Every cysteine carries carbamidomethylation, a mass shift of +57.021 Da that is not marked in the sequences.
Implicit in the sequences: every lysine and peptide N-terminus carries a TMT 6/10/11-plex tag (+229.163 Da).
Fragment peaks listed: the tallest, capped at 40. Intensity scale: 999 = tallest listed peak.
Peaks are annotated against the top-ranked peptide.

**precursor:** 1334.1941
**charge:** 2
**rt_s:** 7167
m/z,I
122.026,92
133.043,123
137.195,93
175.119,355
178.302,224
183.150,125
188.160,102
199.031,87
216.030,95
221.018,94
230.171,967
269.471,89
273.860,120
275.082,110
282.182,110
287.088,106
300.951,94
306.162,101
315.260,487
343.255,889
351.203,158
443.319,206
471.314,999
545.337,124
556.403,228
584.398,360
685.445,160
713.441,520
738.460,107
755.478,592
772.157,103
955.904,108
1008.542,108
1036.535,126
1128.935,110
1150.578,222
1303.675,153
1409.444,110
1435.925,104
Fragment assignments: 175.119 = y1 +R | 545.337 = y5 | 755.478 = y7 +PL | 1303.675 = y12 | 343.255 = b1 +L | 471.314 = b2 +Q | 584.398 = b3 +L | 713.441 = b4 +E | 1036.535 = b6 +YC | 1150.578 = b7 +N | 315.260 = a1 | 443.319 = a2 | 556.403 = a3 | 685.445 = a4 | 1008.542 = a6 | 275.082 = int(CN) | 282.182 = int(PLA) | 133.043 = immonium C(cam) | 230.171 = intact tag
Proposed peptide: LQLEYCNLTATSCEPLASVLR
ID confidence: 99%
Monoisotopic mass: 2666.3611 Da | Bonds covered: 10 of 20 | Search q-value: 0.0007 | Taxon: Mus musculus | Observed mass: 2666.374 Da | Order taken from the database: Y5-C6, L8-T9, A10-E14, P15-L16, A17-L20

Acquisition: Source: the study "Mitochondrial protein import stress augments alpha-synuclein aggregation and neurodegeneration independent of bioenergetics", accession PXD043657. The biological material was derived from Mus musculus. The sample: material: spinal cord, Triton X-100 insoluble fraction; extract: 0.5% Triton X-100 insoluble fraction. Digestion was done with trypsin. The mass spectrometer used for acquisition was Orbitrap Fusion Lumos.